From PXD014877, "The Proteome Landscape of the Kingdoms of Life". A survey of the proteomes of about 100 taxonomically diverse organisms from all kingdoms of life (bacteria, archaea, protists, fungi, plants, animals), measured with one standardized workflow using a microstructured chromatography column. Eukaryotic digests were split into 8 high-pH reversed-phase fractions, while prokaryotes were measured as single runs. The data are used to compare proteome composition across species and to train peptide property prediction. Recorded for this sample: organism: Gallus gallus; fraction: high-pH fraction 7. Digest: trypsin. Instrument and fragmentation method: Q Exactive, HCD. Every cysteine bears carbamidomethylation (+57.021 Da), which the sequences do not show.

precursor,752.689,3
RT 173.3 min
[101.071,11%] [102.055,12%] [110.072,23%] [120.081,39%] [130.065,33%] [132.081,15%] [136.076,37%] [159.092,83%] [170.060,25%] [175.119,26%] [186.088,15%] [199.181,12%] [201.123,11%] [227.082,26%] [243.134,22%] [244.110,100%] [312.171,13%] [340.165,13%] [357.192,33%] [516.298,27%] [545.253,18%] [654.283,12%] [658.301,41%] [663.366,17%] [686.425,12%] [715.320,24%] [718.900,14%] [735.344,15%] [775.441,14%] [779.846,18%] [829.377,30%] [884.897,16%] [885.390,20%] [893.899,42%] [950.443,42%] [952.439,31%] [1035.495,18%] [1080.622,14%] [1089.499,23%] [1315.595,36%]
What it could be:
#1 WGIIEVENPEHCEFPMLR: 99%
Formula: C101H150N26O29S2 | Theoretical neutral mass: 2255.0503 Da | Explained intensity: 72% | Bond coverage: 13 of 17 | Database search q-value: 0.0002 | Species: Gallus gallus | Neutral mass: 2255.045 Da | Order taken from the database: P9-E10, C12-E13, P15-L17
Matched peaks: 102.055 -> E immonium, 110.072 -> H immonium, 120.081 -> F immonium, 159.092 -> W immonium, 175.119 -> y1, 243.134 -> int. IE, 244.110 -> b2, 357.192 -> b3, 516.298 -> y4, 545.253 -> y8²⁺, 658.301 -> y10²⁺, 663.366 -> y5, 715.320 -> y11²⁺, 779.846 -> y12²⁺, 829.377 -> y13²⁺, 884.897 -> y14-H2O²⁺, 885.390 -> y14-NH3²⁺, 893.899 -> y14²⁺, 950.443 -> y15²⁺, 952.439 -> y7, 1035.495 -> y17²⁺, 1089.499 -> y8, 1315.595 -> y10